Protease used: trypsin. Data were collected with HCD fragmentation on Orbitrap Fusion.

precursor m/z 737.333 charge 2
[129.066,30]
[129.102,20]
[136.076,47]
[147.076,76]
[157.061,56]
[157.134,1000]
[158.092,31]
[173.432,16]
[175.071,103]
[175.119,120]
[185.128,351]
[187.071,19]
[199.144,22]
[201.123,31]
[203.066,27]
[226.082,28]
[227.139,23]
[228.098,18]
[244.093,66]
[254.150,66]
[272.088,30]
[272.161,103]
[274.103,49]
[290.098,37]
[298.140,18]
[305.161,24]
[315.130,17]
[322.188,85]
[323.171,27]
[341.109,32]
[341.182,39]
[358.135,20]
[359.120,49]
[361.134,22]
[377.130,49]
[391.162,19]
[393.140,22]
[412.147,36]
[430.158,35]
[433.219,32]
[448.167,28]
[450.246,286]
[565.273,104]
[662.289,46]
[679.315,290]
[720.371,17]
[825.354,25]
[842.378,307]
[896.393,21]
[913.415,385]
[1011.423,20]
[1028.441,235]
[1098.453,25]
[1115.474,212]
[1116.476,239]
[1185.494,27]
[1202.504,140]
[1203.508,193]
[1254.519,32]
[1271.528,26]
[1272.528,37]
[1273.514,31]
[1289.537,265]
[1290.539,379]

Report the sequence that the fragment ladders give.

The 2+ precursor at m/z 737.333 corresponds to a neutral mass of 1472.651 Da.

y ions: C-terminus first, starting mass water plus a proton (19.018):
y1 175.119: +156.101 = R
y2 322.188: +147.069 = F
y3 450.246: +128.058 = Q
y4 565.273: +115.027 = D
y5 679.315: +114.042 = N
y6 842.378: +163.063 = Y
y7 913.415: +71.037 = A
y8 1028.441: +115.026 = D
y9 1115.474: +87.033 = S
y10 1202.504: +87.030 = S
y11 1289.537: +87.033 = S
Step from the last y ion to MH+: 184.12 = a gap that fits A + L/I (order open)

b-ion ladder, read starting at the N-terminus, from a single proton (1.007):
b2 185.128: +184.121 = a gap that fits A + L/I (order open)
b3 272.161: +87.033 = S

Sequence with mass gaps: <184.121>SSSDAYNDQFR.

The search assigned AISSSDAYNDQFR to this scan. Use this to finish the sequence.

184.121: AI, 184.121 by calculation
Total: 1472.653 Da calculated, 1472.651 Da from the precursor.

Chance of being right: 99%
Peaks accounted for:
* 175.119 = y1+
* 322.188 = y2+
* 450.246 = y3+
* 565.273 = y4+
* 679.315 = y5+
* 842.378 = y6+
* 913.415 = y7+
* 1028.441 = y8+
* 1115.474 = y9+
* 1202.504 = y10+
* 1289.537 = y11+
* 185.128 = b2+
* 272.161 = b3+
* 158.092 = y1-NH3+
* 305.161 = y2-NH3+
* 433.219 = y3-NH3+
* 662.289 = y5-NH3+
* 825.354 = y6-NH3+
* 896.393 = y7-NH3+
* 1011.423 = y8-NH3+
* 1098.453 = y9-NH3+
* 1271.528 = y11-H2O+
* 254.150 = b3-H2O+
* 341.182 = b4-H2O+
* 157.134 = a2+
* 147.076 = internal SS-CO
* 157.061 = internal SS-H2O
* 175.071 = internal SS
* 187.071 = internal DA
* 201.123 = internal IS
* 203.066 = internal SD
* 244.093 = internal DQ
* 272.088 = internal SSD-H2O
* 274.103 = internal SDA
* 290.098 = internal SSD
* 358.135 = internal NDQ
* 361.134 = internal SSDA
* 377.130 = internal SSSD
* 391.162 = internal DQF
* 393.140 = internal YND
* 136.076 = Imm-Y
* 1116.476 = y9+ iso1
* 1203.508 = y10+ iso1
* 1272.528 = y11-H2O+ iso1
* 1290.539 = y11+ iso1